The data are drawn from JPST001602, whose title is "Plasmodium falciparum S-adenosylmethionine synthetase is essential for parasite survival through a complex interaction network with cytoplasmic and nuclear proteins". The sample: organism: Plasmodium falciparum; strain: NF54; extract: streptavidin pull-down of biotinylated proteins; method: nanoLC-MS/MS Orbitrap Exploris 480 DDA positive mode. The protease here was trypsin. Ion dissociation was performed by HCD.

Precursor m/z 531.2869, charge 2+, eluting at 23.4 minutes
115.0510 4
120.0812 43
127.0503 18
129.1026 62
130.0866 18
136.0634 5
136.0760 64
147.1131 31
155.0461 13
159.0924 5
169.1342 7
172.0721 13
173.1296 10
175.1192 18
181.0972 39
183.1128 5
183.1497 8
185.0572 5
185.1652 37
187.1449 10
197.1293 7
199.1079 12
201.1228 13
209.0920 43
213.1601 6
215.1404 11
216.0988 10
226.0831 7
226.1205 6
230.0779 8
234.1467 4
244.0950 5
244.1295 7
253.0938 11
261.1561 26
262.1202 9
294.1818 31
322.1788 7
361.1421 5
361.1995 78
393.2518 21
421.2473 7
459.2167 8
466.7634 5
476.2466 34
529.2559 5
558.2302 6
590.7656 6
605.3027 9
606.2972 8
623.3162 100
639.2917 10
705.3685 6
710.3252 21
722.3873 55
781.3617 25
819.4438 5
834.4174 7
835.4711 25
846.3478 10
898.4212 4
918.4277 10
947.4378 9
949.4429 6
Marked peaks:
147.11,y1
261.16,y2
476.25,y4
623.32,y5
722.39,y6
835.47,y7
466.76,y8++
129.10,y1-H2O
130.09,y1-NH3
244.13,y2-NH3
459.22,y4-NH3
605.30,y5-H2O
209.09,b2-H2O
322.18,b3-H2O
421.25,b4-H2O
199.11,a2
185.17,int. IV-CO
213.16,int. IV
216.10,int. NT
262.12,int. FN
120.08,Imm-F
Putative peptide: EPIVFNTNK
Certainty: 99%
Chemical formula: C48H76N12O15 | Theoretical neutral mass: 1060.5553 Da | Error: +3.7 ppm | Bond coverage: 7 of 8 | Residues the ladder does not order: N6-T7
Likely interfering peptide: GNENFDHAAYDWR, 3+, precursor 532.23. Ions: b2 172.07, y1 175.12, y2 361.20, y4 639.29, y5 710.33, y6 781.36, y7 918.43